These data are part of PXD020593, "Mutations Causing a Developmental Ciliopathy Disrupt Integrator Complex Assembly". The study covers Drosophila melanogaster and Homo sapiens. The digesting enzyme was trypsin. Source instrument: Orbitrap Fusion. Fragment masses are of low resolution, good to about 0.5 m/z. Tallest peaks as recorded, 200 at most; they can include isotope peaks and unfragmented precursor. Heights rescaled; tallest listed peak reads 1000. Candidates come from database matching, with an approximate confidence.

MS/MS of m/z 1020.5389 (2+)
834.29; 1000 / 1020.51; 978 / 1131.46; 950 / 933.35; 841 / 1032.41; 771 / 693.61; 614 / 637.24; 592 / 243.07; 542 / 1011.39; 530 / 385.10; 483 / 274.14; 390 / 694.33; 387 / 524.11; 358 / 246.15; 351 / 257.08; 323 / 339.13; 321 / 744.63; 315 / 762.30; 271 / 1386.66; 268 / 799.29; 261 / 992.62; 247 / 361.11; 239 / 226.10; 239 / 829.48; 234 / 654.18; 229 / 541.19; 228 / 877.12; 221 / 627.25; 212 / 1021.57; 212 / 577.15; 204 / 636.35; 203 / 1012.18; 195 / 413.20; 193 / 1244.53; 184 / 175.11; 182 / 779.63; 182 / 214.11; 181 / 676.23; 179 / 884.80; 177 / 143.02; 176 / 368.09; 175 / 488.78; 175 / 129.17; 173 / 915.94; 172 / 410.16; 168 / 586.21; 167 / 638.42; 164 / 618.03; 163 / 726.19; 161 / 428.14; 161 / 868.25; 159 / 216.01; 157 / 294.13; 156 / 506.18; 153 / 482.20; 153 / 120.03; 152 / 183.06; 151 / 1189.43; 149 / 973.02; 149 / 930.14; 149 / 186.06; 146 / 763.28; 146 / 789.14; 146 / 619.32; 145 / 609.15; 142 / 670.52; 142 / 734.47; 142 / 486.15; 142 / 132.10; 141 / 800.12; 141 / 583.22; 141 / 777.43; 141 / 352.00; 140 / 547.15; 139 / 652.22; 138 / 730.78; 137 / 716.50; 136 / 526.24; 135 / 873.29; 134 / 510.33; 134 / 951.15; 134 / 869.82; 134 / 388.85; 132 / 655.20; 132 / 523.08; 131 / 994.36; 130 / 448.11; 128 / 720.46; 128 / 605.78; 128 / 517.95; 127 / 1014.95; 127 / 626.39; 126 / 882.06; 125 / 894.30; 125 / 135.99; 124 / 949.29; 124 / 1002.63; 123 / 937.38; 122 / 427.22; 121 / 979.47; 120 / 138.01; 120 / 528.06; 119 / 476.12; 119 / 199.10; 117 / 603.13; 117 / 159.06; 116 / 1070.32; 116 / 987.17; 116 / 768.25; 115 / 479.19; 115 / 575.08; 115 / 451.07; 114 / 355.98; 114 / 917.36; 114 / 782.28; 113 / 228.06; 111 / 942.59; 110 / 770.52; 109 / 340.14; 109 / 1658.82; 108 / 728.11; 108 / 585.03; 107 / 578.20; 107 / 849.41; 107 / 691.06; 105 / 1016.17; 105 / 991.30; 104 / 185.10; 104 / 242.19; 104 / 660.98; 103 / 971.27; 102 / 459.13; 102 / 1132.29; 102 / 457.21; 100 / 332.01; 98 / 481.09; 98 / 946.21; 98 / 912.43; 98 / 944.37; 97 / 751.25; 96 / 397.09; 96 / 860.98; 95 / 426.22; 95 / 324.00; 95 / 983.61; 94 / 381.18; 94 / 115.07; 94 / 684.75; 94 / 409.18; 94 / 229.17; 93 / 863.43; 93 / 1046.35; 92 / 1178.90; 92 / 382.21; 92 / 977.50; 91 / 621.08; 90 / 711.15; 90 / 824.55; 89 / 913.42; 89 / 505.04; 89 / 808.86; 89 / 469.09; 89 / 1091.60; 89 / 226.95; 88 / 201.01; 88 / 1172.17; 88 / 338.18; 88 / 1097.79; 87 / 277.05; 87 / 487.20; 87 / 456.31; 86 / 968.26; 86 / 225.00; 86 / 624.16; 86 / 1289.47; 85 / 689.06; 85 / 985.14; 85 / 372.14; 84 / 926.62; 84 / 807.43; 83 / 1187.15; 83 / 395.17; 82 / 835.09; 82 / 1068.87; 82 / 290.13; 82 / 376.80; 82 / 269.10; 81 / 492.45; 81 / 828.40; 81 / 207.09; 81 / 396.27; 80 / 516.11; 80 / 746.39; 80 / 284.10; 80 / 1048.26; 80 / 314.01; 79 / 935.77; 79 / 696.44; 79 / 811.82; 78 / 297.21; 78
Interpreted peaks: 175.11 -> y(1), 214.11 -> a(2), 225.00 -> b(2)-17, 257.08 -> y(2)-17, 274.14 -> y(2), 338.18 -> b(3)-18, 339.13 -> b(3)-17, 361.11 -> y(3), 409.18 -> b(4)-18, 410.16 -> b(4)-17, 427.22 -> b(4), 448.11 -> y(4), 523.08 -> b(5)-18, 524.11 -> b(5)-17, 541.19 -> b(5), 547.15 -> y(5), 636.35 -> b(6)-18 or y(12)-18^2, 637.24 -> b(6)-17, 638.42 -> b(6)-17 13C, 654.18 -> b(6), 693.61 -> y(13)^2, 751.25 -> b(7), 762.30 -> y(7), 763.28 -> y(7) 13C, 1011.39 -> prec-18^2, 1386.66 -> y(13)
Leading candidate: QLNANLPPTLTDSQVSSVR
Certainty: secure
Elemental formula: C86H146N26O31 | Precursor error: -0.7 ppm | Intensity explained: 19% | Cleavages seen: 10 of 18 | Taxon: Drosophila melanogaster